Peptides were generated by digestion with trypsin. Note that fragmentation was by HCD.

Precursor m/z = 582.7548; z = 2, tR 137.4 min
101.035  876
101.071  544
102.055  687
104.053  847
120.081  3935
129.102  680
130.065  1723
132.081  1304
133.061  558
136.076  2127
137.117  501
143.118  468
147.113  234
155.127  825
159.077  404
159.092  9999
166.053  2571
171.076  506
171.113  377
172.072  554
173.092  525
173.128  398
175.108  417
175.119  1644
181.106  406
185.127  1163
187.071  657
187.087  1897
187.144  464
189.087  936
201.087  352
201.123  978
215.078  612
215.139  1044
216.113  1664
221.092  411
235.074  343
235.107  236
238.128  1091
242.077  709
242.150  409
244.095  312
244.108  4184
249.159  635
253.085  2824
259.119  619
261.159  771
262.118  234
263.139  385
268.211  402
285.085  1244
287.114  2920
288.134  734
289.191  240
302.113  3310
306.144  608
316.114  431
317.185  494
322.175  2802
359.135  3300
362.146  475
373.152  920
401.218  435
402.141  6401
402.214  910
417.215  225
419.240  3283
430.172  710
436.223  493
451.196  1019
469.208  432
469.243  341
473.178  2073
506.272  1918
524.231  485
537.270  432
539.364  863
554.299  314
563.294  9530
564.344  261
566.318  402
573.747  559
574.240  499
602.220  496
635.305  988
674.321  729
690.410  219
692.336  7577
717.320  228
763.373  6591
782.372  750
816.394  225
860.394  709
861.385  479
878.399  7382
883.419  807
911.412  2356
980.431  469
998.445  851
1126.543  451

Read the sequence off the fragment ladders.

The uncharged mass of the precursor at m/z 582.7548 (2+) is 1163.495 Da.

In the y series, reading runs from the C-terminus and begins at water plus a proton (19.018):
y1 175.119: +156.101 = R
y3 419.240: +244.121 = a gap consistent with F + P, or L/I + M
y4 506.272: +87.032 = S
y5 563.294: +57.022 = G
y6 692.336: +129.042 = E
y7 763.373: +71.037 = A
y8 878.399: +115.026 = D
The gap from the last y ion to the whole peptide (MH+) is 286.10, which corresponds to an open gap

b series (read from the N-terminus; start 1.007, a proton):
b1 101.035: +100.028 = G with the terminal +43.01
b2 287.114: +186.079 = W
b3 402.141: +115.027 = D
b4 473.178: +71.037 = A
b5 602.220: +129.042 = E

These steps get as far as [+43.0058]-GWDAEGS[244.121 Da]R, leaving the gaps open.

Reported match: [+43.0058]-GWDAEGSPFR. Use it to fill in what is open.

- PF: calculated 244.121, observed 244.121
Total: 1163.500 Da calculated, 1163.495 Da from the precursor.

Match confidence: very strong, 99%
Assigned peaks: 101.035 = b1, 102.055 = imm. E, 120.081 = imm. F, 159.077 = internal DA-CO, 159.092 = imm. W, 173.092 = internal AE-CO, 175.119 = y1, 187.071 = internal DA, 201.087 = internal AE, 259.119 = a2, 287.114 = b2, 302.113 = internal WD, 316.114 = internal DAE, 373.152 = internal WDA, 402.141 = b3, 402.214 = y3-NH3, 419.240 = y3, 473.178 = b4, 506.272 = y4, 524.231 = y9-NH3++, 563.294 = y5, 573.747 = prec-H2O++, 574.240 = prec-NH3++, 602.220 = b5, 674.321 = y6-H2O, 692.336 = y6, 763.373 = y7, 860.394 = y8-H2O, 878.399 = y8